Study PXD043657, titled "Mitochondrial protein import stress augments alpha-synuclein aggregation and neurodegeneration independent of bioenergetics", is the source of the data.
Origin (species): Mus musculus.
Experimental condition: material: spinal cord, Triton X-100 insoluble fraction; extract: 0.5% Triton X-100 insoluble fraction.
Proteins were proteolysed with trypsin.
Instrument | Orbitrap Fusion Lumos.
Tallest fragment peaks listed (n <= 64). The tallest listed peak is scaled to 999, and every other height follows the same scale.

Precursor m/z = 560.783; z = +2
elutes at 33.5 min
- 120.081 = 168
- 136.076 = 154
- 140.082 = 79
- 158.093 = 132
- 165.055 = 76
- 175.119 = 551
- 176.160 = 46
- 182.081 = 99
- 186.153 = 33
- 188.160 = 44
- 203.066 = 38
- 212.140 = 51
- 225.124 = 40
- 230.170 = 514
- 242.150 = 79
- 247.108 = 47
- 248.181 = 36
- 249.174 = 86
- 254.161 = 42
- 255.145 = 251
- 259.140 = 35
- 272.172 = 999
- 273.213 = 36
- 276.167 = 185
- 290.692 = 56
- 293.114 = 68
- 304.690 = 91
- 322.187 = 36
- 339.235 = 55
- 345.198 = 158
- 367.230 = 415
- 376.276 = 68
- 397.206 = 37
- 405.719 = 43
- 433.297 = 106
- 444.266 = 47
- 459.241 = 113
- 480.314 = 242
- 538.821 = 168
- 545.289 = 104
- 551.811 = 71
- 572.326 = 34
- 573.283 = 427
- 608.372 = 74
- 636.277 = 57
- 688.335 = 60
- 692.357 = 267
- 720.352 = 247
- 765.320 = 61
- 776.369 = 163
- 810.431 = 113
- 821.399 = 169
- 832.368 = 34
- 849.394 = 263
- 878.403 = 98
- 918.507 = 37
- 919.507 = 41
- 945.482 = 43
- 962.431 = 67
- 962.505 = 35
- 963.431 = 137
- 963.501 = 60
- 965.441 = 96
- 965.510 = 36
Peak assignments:
175.119,y1 +R
272.172,y2 +P
776.369,y6
345.198,b1 +[TMT6plex]-D
459.241,b2 +N
573.283,b3 +N
720.352,b4 +F
849.394,b5 +E
158.093,y1-NH3
254.161,y2-H2O
255.145,y2-NH3
832.368,b5-NH3
545.289,a3
692.357,a4
821.399,a5
120.081,immonium F
230.170,tag ion
Proposed peptide: [TMT6plex]-DNNFEPR (99%)
Modifications: a TMT 6/10/11-plex tag on the N-terminus | Molecular formula: C45[13C]4H74N13[15N]O16 | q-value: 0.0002 | Precursor neutral mass: 1119.551 Da | Order taken from the database: none